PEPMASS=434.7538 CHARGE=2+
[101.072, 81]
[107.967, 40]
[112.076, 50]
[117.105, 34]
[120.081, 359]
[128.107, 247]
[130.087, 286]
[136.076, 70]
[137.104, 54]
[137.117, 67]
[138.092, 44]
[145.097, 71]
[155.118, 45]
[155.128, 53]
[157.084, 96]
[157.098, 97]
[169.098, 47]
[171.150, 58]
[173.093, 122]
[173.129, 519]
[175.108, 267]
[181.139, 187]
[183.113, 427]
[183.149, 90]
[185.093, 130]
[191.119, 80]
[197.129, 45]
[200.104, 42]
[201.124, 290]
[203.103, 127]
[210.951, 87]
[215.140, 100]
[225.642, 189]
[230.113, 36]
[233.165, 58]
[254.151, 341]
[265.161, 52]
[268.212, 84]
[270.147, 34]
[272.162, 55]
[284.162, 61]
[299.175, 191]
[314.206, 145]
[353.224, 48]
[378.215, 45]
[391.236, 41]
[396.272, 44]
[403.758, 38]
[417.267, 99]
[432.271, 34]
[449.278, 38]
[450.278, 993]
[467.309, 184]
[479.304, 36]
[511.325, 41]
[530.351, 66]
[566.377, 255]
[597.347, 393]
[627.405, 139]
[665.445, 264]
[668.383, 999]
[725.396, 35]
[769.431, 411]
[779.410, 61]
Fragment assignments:
| m/z | ion |
|---|---|
| 120.081 | imm. F |
| 145.097 | internal TA-28 |
| 169.098 | internal PA |
| 173.093 | internal TA |
| 173.129 | a2 |
| 181.139 | y1 |
| 183.113 | b2-18 |
| 201.124 | b2 |
| 225.642 | y4^2+ |
| 254.151 | b3-18 |
| 265.161 | y2-17 |
| 270.147 | internal PAT |
| 272.162 | b3 |
| 299.175 | y5^2+ |
| 353.224 | y3 |
| 432.271 | y4-18 |
| 450.278 | y4 |
| 597.347 | y5 |
| 668.383 | y6 |
| 769.431 | y7 |
Peptide matches:
1. VTAFPATR[Label:13C(6)] (prob. 99%)
Mods: a heavy SILAC label on R8
Monoisotopic mass: 867.4910 Da
Share of listed intensity explained: 59%
Order taken from the database: A6-T7

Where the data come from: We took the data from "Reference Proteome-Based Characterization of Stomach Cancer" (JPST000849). Sample origin: Homo sapiens. Proteins were cut into peptides with trypsin. The instrument in this experiment was Q Exactive; ions were fragmented by HCD.